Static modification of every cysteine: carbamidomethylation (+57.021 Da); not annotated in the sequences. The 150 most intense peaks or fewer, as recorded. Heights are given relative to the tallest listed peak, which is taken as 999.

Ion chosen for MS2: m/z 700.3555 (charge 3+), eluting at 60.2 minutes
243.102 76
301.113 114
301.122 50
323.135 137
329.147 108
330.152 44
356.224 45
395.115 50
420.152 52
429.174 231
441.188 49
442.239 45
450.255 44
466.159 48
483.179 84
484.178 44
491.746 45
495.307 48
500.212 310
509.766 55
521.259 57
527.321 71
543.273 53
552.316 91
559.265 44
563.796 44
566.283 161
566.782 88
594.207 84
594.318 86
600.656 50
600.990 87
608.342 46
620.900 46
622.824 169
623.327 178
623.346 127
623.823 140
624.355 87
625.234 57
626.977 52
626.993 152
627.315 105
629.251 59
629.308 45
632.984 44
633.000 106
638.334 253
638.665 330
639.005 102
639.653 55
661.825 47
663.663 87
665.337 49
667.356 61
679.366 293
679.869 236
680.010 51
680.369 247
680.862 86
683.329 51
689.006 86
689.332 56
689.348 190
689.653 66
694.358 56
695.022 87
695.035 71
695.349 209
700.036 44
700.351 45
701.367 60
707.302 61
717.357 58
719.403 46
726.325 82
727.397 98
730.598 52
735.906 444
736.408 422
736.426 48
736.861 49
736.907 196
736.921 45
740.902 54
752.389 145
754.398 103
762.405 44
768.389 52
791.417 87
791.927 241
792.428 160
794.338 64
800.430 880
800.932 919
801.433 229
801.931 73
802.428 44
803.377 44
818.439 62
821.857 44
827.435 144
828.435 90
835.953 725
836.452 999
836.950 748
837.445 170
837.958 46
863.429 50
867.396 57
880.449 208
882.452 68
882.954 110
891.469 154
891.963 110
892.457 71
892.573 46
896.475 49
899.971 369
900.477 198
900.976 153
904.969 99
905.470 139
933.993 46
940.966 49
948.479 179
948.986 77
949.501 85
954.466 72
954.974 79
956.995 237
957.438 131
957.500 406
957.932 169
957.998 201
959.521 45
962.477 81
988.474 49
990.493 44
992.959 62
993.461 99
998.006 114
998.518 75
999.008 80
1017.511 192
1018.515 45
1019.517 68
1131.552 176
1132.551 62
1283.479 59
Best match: DANQAEILLNHQEAYLTR, probability 99%
Mods: none | Precursor mass error: +0.2 ppm | Matched intensity: 68% | Backbone bonds with an ion: 13 of 17 | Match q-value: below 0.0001 | Precursor neutral mass: 2098.045 Da | Stretches of unproven order: D1-A2, Y15-R18
Explained peaks: y4 (552.316), y5 (623.346), y6 (752.389), y7 (880.449), y8 (1017.511), y9 (1131.552), y9²⁺ (566.283), y10²⁺ (622.824), y11²⁺ (679.366), y12²⁺ (735.906), y13²⁺ (800.430), y14²⁺ (835.953), y15²⁺ (899.971), y16²⁺ (956.995), y16³⁺ (638.334), b3 (301.113), b4 (429.174), b5 (500.212), b6 (629.251), y7-NH3 (863.429), y12-NH3²⁺ (727.397), y13-H2O²⁺ (791.417), y13-NH3²⁺ (791.927), y14-NH3²⁺ (827.435), y15-NH3²⁺ (891.469), y16-NH3²⁺ (948.479), b5-NH3 (483.179), b12-H2O²⁺ (665.337), b17-NH3²⁺ (954.466), parent-H2O³⁺ (694.358), parent³⁺ (700.351), internal-QAE (329.147), internal-QAE M+1 (330.152), b5-NH3 M+1 (484.178), y9²⁺ M+1 (566.782), y10²⁺ M+1 (623.327), y10²⁺ M+2 (623.823), y5 M+1 (624.355), y16³⁺ M+1 (638.665), y16³⁺ M+2 (639.005), y11²⁺ M+1 (679.869), y11²⁺ M+2 (680.369), y12²⁺ M+1 (736.408), y12²⁺ M+2 (736.907), y13-NH3²⁺ M+1 (792.428), y13²⁺ M+1 (800.932), y13²⁺ M+2 (801.433), y13²⁺ M+3 (801.931), y14²⁺ M+1 (836.452), y14²⁺ M+2 (836.950), y14²⁺ M+3 (837.445), y15-NH3²⁺ M+1 (891.963), y15-NH3²⁺ M+2 (892.457), y15²⁺ M+1 (900.477), y15²⁺ M+2 (900.976), y16-NH3²⁺ M+1 (948.986), b17-NH3²⁺ M+1 (954.974), y16²⁺ M+1 (957.500), y16²⁺ M+2 (957.998), y8 M+1 (1018.515), y9 M+1 (1132.551)

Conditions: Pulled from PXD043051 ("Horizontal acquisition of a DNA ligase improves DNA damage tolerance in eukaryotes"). Sampled organism(s): Adineta vaga. Experimental condition: material: whole animal soluble protein extract. enzyme=trypsin. Spectrometer: timsTOF Pro.